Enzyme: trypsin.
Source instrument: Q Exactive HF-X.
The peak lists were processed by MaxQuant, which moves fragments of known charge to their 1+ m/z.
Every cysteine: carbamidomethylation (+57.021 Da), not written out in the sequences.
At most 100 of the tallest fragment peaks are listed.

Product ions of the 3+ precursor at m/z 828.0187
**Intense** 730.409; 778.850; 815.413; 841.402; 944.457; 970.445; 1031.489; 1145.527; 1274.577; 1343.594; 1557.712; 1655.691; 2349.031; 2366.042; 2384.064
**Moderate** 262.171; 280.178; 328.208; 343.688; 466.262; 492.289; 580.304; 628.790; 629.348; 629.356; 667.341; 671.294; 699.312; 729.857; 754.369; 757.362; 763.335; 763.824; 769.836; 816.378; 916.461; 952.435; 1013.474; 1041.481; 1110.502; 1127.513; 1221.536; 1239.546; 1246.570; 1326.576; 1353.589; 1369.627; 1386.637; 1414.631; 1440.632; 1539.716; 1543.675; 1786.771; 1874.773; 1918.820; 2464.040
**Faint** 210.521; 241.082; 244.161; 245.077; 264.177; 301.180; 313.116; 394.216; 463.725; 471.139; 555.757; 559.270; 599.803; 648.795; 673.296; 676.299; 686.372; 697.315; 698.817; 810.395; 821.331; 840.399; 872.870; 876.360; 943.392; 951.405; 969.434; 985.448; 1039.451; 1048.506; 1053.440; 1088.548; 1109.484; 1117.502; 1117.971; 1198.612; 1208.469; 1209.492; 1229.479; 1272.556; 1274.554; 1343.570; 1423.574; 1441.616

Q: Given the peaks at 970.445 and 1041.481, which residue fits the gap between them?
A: The two peaks differ by 71.036; this matches alanine (A), residue mass 71.037.

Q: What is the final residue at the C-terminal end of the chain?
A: K (lysine).

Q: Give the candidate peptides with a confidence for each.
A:
#1 TR[+6.0201]LDHGEESNES[+79.9663]AESSSNWEK[+4.0251] (high, 99%)

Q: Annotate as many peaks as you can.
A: y2 at 280.178, y3 at 466.262, y4 at 580.304, y5 at 667.341, y6 at 754.369, y7 at 841.402, y8 at 970.445, y9 at 1041.481, b2 at 264.177, b4 at 492.289, b5 at 629.348, b6 at 686.372, b6(2+) at 343.688, b7 at 815.413, b8 at 944.457, b9 at 1031.489, b10 at 1145.527, b11 at 1274.577, b14(2+) at 821.331, y2-18 at 262.171, y8-18 at 952.435, y10-98 at 1110.502, y10-98(2+) at 555.757, y11-98 at 1239.546, y12-98 at 1353.589, y13-98 at 1440.632, b8-18(2+) at 463.725, b9-18 at 1013.474, b10-18 at 1127.513, b11-18(2+) at 628.790, b12-98 at 1343.594, b12-18 at 1423.574, b13-98 at 1414.631, b14-98 at 1543.675, b18-98 at 1918.820, a8 at 916.461